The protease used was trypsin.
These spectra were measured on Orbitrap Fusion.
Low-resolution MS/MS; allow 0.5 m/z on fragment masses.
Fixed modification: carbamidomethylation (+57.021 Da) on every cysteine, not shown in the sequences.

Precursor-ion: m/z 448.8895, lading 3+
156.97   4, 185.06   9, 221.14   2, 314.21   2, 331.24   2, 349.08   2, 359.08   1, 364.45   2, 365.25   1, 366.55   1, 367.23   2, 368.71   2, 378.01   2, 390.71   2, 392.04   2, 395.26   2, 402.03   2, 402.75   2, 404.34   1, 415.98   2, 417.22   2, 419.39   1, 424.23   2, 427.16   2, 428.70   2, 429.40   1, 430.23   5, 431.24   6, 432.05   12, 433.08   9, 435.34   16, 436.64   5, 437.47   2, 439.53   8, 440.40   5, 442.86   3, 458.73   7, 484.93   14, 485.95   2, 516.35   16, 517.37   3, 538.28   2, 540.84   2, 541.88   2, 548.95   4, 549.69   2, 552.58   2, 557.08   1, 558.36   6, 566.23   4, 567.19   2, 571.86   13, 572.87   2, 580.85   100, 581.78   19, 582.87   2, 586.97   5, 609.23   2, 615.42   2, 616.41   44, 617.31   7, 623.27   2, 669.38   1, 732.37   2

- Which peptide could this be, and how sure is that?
  1. LAEDLGHAFSER, 99%

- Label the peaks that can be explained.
  538.28 -> y4; 609.23 -> y5; 458.73 -> y8(2+); 516.35 -> y9(2+); 580.85 -> y10(2+); 616.41 -> y11(2+); 185.06 -> b2; 368.71 -> b7(2+); 571.86 -> y10-H2O(2+)

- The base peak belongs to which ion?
  m/z 580.85, ion y10(2+), the last 10 residues (EDLGHAFSER), charge 2+.

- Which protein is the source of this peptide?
  Acyl-coenzyme A oxidase (KP509_11G062900, A0A8T2TVZ3), residues 568 to 579.

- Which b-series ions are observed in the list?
  b2 and b7.